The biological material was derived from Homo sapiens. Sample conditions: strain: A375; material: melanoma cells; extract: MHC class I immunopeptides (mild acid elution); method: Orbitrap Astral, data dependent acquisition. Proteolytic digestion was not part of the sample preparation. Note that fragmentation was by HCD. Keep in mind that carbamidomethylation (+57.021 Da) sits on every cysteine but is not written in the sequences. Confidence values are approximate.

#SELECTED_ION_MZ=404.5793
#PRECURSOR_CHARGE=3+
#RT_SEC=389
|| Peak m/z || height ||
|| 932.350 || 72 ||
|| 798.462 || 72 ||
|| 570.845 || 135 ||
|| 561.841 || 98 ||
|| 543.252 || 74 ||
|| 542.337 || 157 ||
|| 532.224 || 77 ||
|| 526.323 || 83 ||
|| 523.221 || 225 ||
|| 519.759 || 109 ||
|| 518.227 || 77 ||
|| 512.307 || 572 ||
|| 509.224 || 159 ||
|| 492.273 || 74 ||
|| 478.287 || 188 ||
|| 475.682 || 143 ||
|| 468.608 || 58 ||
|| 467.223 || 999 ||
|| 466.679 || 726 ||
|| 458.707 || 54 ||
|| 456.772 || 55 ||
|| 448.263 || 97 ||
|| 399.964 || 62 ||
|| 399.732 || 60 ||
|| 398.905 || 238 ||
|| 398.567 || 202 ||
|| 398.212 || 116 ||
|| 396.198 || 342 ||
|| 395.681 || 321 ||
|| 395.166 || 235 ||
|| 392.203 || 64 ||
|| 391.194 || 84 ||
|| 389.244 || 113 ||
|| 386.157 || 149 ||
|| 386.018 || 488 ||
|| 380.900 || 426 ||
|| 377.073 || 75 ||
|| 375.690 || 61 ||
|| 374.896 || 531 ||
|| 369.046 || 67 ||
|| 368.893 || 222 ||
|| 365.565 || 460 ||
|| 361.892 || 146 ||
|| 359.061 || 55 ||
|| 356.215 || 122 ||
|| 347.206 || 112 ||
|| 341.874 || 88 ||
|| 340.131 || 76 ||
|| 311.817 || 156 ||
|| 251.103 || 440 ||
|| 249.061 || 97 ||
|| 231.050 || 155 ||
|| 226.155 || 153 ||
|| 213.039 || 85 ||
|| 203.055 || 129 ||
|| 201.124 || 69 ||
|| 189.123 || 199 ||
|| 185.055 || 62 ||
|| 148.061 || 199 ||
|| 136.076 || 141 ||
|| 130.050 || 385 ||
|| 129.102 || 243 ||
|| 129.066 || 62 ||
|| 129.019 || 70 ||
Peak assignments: [(189.123, "y_2 +VA"), (478.287, "y_9^2"), (542.337, "y_10^2 +K"), (361.892, "y_10^3"), (570.845, "y_11^2 +G"), (380.900, "y_11^3"), (129.066, "b_2 +AG"), (798.462, "b_8"), (399.732, "b_8^2"), (448.263, "b_9^2 +P"), (512.307, "b_10^2 +K"), (561.841, "b_11^2 +V"), (398.905, "precursor-NH3^3")]
Best hit: AGKVRGQTPKVA [99%]
Modifications: none; Molecular formula: C52H94N18O15; Intensity explained: 21%; Cleavages seen: 7 of 11; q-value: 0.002; Protein: Ubiquitin-like FUBI-ribosomal protein eS30 fusion protein (FAU, P62861); Residues whose order the peaks leave open: V4-T8